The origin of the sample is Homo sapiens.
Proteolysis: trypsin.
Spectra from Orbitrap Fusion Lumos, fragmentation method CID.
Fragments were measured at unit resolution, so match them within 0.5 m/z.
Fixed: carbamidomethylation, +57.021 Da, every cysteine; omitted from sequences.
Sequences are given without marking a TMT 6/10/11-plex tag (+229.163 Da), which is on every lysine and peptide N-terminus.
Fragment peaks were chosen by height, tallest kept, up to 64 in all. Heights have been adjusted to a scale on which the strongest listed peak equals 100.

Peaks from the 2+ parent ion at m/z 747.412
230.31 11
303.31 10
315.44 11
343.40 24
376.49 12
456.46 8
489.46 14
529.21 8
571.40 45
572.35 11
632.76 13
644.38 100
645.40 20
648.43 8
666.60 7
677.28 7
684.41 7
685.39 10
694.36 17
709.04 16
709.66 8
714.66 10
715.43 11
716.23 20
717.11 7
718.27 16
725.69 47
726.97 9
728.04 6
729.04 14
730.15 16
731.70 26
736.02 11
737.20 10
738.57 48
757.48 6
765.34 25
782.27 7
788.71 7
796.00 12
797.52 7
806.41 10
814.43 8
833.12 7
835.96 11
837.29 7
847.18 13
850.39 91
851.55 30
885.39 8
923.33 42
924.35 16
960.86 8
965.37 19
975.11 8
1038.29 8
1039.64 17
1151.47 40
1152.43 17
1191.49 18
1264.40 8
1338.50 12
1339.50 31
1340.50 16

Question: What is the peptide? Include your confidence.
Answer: LLDLYSAGEQR
Match probability: 0.99

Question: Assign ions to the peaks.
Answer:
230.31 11 unassigned
303.31 10 y2
315.44 11 unassigned
343.40 24 b1
376.49 12 unassigned
456.46 8 b2
489.46 14 unassigned
529.21 8 unassigned
571.40 45 b3
572.35 11 b3 13C
632.76 13 unassigned
644.38 100 unassigned
645.40 20 unassigned
648.43 8 unassigned
666.60 7 unassigned
677.28 7 unassigned
684.41 7 b4
685.39 10 unassigned
694.36 17 unassigned
709.04 16 unassigned
709.66 8 unassigned
714.66 10 unassigned
715.43 11 unassigned
716.23 20 unassigned
717.11 7 unassigned
718.27 16 unassigned
725.69 47 unassigned
726.97 9 unassigned
728.04 6 unassigned
729.04 14 unassigned
730.15 16 unassigned
731.70 26 unassigned
736.02 11 unassigned
737.20 10 unassigned
738.57 48 prec-H2O²⁺
757.48 6 unassigned
765.34 25 unassigned
782.27 7 unassigned
788.71 7 unassigned
796.00 12 unassigned
797.52 7 unassigned
806.41 10 unassigned
814.43 8 unassigned
833.12 7 unassigned
835.96 11 unassigned
837.29 7 unassigned
847.18 13 unassigned
850.39 91 unassigned
851.55 30 unassigned
885.39 8 unassigned
923.33 42 y8
924.35 16 y8 13C
960.86 8 unassigned
965.37 19 unassigned
975.11 8 unassigned
1038.29 8 y9
1039.64 17 unassigned
1151.47 40 y10
1152.43 17 y10 13C
1191.49 18 b9
1264.40 8 unassigned
1338.50 12 unassigned
1339.50 31 unassigned
1340.50 16 unassigned

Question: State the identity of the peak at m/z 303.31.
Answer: Identity of m/z 303.31: y2 - the last 2 residues (QR), charge 1+.

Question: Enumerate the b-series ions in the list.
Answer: b1, b2, b3, b4 and b9.

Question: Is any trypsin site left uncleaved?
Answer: Zero missed sites.

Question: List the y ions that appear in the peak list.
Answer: y2, y8, y9 and y10.